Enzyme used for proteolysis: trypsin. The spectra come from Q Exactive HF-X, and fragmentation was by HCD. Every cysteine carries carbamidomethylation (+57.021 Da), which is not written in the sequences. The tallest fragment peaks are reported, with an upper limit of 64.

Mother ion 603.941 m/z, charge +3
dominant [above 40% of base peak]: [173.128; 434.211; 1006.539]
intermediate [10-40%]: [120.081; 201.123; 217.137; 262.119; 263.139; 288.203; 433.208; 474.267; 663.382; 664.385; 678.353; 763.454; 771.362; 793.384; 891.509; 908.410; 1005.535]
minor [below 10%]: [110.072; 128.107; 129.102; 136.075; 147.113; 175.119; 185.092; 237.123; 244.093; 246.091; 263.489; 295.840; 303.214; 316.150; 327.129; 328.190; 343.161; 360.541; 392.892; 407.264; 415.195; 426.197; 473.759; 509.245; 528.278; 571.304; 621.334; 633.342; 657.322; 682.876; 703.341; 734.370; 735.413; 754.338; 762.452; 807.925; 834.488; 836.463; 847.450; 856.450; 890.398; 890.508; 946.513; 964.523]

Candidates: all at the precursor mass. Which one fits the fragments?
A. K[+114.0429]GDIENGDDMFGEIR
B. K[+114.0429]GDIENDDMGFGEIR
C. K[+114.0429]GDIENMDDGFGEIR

C, namely K[+114.0429]GDIENMDDGFGEIR. Matches (b and y ions) = 9 for A, 9 for B and 11 for C.

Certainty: 0.99
What each peak is: 120.081 Imm-F, 175.119 y(1), 262.119 int GFG, 288.203 y(2), 415.195 b(3), 474.267 y(4), 528.278 b(4), 621.334 y(5), 657.322 b(5), 678.353 y(6), 754.338 b(6)-NH3, 771.362 b(6), 793.384 y(7), 890.398 y(8)-H2O, 908.410 y(8)